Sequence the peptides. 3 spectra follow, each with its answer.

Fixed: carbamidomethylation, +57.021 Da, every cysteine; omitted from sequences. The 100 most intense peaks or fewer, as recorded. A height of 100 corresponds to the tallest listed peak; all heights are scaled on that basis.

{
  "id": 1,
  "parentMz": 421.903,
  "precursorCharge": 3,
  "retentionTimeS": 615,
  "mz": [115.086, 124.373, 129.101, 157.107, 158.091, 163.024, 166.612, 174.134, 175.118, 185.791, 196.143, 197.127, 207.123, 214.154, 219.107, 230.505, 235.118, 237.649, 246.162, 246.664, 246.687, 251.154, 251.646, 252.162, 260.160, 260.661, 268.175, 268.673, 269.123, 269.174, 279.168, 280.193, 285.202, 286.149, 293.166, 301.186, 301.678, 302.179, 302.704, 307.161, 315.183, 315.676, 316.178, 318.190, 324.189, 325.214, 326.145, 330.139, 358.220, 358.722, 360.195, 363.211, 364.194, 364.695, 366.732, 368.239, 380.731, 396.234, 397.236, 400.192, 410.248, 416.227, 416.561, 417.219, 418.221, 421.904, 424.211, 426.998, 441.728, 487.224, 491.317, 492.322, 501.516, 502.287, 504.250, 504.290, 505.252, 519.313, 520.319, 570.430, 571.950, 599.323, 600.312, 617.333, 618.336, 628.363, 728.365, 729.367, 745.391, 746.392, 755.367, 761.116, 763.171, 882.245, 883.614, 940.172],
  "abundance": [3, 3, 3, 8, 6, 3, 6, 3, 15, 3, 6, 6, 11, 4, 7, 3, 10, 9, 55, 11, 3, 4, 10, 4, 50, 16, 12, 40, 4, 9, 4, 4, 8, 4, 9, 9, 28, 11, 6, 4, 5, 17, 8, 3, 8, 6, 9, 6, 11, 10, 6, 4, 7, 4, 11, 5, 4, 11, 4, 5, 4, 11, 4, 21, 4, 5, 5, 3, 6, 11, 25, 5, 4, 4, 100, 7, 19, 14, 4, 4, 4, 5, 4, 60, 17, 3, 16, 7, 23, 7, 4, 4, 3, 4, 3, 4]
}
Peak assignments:
* 157.107 = y1-H2O
* 158.091 = y1-NH3
* 175.118 = y1
* 207.123 = internal PH-CO
* 235.118 = internal PH
* 251.154 = b4-H2O 2+
* 251.646 = b4-NH3 2+
* 260.160 = b4 2+
* 260.661 = b4 2+ 13C
* 268.175 = b2-NH3
* 285.202 = b2
* 286.149 = y2-NH3
* 315.183 = b5-H2O 2+
* 315.676 = b5-NH3 2+
* 316.178 = b5-NH3 2+ 13C
* 324.189 = b5 2+
* 330.139 = internal SGGQ
* 360.195 = y3
* 363.211 = internal KPH
* 364.194 = y7-H2O 2+
* 364.695 = y7-H2O 2+ 13C
* 380.731 = b6 2+
* 400.192 = y4-NH3
* 416.227 = p-NH3 3+
* 416.561 = p-NH3 3+ 13C
* 417.219 = y4
* 418.221 = y4 13C
* 421.904 = p 3+
* 441.728 = y8 2+
* 487.224 = y5-NH3
* 491.317 = a4
* 492.322 = a4 13C
* 502.287 = b4-NH3
* 504.250 = y5
* 505.252 = y5 13C
* 519.313 = b4
* 520.319 = b4 13C
* 599.323 = y6-H2O
* 600.312 = y6-NH3
* 617.333 = y6
* 618.336 = y6 13C
* 728.365 = y7-NH3
* 729.367 = y7-NH3 13C
* 745.391 = y7
* 746.392 = y7 13C
Top hit: RKPHQLSGGQR
Est. probability: 99%
Modifications: none | Elemental formula: C52H90N22O15 | Calculated monoisotopic mass: 1262.6956 Da | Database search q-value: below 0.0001 | Precursor neutral mass: 1262.687 Da | Stretches of unproven order: R1-K2, G9-Q10

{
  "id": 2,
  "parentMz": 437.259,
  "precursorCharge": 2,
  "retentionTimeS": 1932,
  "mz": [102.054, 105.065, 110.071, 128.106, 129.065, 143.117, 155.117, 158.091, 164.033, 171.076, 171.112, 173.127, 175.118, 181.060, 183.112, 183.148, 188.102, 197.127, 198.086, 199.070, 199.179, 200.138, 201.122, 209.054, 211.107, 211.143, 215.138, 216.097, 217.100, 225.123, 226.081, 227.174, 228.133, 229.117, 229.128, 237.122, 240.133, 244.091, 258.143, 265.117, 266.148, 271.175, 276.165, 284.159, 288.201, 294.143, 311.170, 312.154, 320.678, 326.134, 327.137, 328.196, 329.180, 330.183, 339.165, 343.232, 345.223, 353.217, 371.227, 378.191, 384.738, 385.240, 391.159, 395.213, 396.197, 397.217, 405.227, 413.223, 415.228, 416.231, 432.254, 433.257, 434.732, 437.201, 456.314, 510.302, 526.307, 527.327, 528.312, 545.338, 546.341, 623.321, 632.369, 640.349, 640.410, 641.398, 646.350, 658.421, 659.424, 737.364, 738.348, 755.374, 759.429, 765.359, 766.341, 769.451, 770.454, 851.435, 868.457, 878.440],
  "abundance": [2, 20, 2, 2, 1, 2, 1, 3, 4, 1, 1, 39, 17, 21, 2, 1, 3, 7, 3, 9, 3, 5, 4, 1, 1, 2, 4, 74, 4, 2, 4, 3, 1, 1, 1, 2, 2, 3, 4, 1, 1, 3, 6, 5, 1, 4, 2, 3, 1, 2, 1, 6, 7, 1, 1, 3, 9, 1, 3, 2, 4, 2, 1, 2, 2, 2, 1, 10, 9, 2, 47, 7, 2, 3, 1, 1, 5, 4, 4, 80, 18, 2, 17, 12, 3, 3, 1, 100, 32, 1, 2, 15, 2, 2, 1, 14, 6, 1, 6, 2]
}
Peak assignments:
* 143.117 = internal GI-CO
* 158.091 = y1-NH3
* 171.112 = internal GI
* 173.127 = internal LS-CO
* 175.118 = y1
* 183.112 = internal LS-H2O
* 188.102 = a2
* 198.086 = b2-H2O
* 199.070 = b2-NH3
* 199.179 = internal IL-CO
* 201.122 = internal LS
* 216.097 = b2
* 217.100 = b2 13C
* 227.174 = internal IL
* 240.133 = internal LSG-H2O
* 258.143 = internal LSG
* 271.175 = y2-NH3
* 288.201 = y2
* 311.170 = b3-H2O
* 312.154 = b3-NH3
* 328.196 = y3-NH3
* 329.180 = b3
* 330.183 = b3 13C
* 345.223 = y3
* 371.227 = internal ILSG
* 384.738 = y7-H2O 2+
* 385.240 = y7-H2O 2+ 13C
* 415.228 = y4-NH3
* 416.231 = y4-NH3 13C
* 432.254 = y4
* 433.257 = y4 13C
* 527.327 = y5-H2O
* 528.312 = y5-NH3
* 545.338 = y5
* 546.341 = y5 13C
* 640.410 = y6-H2O
* 641.398 = y6-NH3
* 658.421 = y6
* 659.424 = y6 13C
* 769.451 = y7-NH3
* 770.454 = y7-NH3 13C
Top hit: SQILSGIR
Est. probability: 99%
Modifications: none | Elemental formula: C37H68N12O12 | Calculated monoisotopic mass: 872.5080 Da | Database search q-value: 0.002 | Precursor neutral mass: 872.503 Da | Stretches of unproven order: S1-Q2

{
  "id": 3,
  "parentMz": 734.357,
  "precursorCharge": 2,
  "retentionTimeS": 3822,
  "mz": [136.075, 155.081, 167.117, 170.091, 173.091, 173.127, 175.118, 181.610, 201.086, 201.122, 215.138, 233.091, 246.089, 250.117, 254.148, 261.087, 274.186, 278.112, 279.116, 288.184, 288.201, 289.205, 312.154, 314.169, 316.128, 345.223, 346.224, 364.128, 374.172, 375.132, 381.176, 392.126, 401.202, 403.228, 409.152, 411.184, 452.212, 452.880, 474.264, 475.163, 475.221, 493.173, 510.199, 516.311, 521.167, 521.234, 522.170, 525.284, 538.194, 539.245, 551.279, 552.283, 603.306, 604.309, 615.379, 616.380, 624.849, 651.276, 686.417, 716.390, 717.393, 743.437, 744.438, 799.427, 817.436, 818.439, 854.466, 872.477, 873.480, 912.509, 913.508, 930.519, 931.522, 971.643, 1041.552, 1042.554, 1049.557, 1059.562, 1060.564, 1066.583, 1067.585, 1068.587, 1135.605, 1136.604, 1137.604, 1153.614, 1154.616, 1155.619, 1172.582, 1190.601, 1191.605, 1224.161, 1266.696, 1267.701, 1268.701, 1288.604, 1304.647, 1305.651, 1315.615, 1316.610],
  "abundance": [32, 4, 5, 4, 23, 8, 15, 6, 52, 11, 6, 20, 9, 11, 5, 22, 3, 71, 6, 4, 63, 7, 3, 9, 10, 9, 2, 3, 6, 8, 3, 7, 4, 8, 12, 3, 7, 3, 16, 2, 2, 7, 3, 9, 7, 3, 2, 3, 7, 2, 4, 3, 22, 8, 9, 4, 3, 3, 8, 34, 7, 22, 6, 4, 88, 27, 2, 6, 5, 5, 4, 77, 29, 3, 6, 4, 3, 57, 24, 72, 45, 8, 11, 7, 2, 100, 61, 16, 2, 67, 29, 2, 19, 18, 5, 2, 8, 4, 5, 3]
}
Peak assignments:
* 136.075 = immonium Y
* 173.091 = internal EA-CO
* 175.118 = y1
* 201.086 = internal EA
* 215.138 = internal LT
* 246.089 = internal NM
* 250.117 = a2
* 261.087 = b2-NH3
* 274.186 = y2
* 278.112 = b2
* 279.116 = b2 13C
* 345.223 = y3
* 346.224 = y3 13C
* 374.172 = internal MEL
* 375.132 = internal NME
* 392.126 = b3-NH3
* 409.152 = b3
* 474.264 = y4
* 475.221 = internal MELT
* 510.199 = a4
* 521.167 = b4-NH3
* 522.170 = b4-NH3 13C
* 538.194 = b4
* 603.306 = y5
* 604.309 = y5 13C
* 651.276 = b5
* 716.390 = y6
* 717.393 = y6 13C
* 799.427 = y7-H2O
* 817.436 = y7
* 818.439 = y7 13C
* 912.509 = y8-H2O
* 913.508 = y8-H2O 13C
* 930.519 = y8
* 931.522 = y8 13C
* 1041.552 = y9-H2O
* 1042.554 = y9-H2O 13C
* 1059.562 = y9
* 1060.564 = y9 13C
* 1172.582 = y10-H2O
* 1190.601 = y10
* 1191.605 = y10 13C
* 1304.647 = y11
* 1305.651 = y11 13C
Top hit: YNMELTLEEAVR
Est. probability: 99%
Modifications: none | Elemental formula: C63H102N16O22S | Calculated monoisotopic mass: 1466.7075 Da | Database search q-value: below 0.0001 | Precursor neutral mass: 1466.699 Da | Stretches of unproven order: none

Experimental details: The protease here was trypsin. The instrument in this experiment was Orbitrap Fusion Lumos; ions were fragmented by HCD.